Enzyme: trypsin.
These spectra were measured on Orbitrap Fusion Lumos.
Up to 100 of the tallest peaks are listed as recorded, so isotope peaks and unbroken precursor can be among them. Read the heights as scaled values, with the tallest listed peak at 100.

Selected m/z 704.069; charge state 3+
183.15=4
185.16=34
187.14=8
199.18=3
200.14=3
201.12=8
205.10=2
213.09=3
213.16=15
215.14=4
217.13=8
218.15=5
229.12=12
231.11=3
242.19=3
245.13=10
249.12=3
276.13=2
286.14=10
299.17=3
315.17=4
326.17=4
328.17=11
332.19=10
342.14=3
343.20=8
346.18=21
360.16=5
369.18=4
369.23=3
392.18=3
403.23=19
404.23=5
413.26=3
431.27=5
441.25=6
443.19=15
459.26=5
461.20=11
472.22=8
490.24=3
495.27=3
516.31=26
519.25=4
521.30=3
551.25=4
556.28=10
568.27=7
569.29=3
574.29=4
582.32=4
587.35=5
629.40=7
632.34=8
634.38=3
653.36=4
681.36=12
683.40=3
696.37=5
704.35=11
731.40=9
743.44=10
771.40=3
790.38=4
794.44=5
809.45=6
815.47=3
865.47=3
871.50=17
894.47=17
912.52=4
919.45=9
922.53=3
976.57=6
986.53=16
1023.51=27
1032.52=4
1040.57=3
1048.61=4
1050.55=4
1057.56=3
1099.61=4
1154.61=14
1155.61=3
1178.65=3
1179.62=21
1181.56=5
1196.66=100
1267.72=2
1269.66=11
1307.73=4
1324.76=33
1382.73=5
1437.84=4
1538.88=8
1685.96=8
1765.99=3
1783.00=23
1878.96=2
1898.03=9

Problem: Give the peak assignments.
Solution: 218.15 [y2+ +AK], 332.19 [y3+ +N], 403.23 [y4+ +A], 516.31 [y5+ +I], 629.40 [y6+ +I], 743.44 [y7+ +N], 871.50 [y9+ +GA], 986.53 [y10+ +D], 1099.61 [y11+ +I], 1196.66 [y12+ +P], 1324.76 [y13+ +K], 1437.84 [y14+ +I], 1538.88 [y15+ +T], 1685.96 [y16+ +F], 1783.00 [y17+ +P], 1898.03 [y18+ +D], 213.16 [b2+ +VL], 200.14 [y2-H2O+], 201.12 [y2-NH3+], 315.17 [y3-NH3+], 1178.65 [y12-H2O+], 1307.73 [y13-NH3+], 1765.99 [y17-NH3+], 185.16 [a2+], 187.14 [int TI-CO], 213.09 [int DP], 215.14 [int TI], 217.13 [int PF-CO], 229.12 [int LD], 231.11 [int FT-H2O], 242.19 [int IK], 245.13 [int PF], 249.12 [int FT], 286.14 [int IDG], 299.17 [int ANI], 326.17 [int LDP], 346.18 [int PFT], 360.16 [int DPF], 459.26 [int PFTI], 461.20 [int DPFT], 568.27 [int PIDGAN], 587.35 [int PFTIK]

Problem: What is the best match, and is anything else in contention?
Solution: VLDPFTIKPIDGANIIANAK, probability 0.99

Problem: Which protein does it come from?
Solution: transketolase (g.28438, A0A1B6FLZ4, Cuerna arida), residues 535 to 554.

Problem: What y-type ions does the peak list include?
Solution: y2, y3, y4, y5, y6, y7, y9, y10, y11, y12, y13, y14, y15, y16, y17 and y18.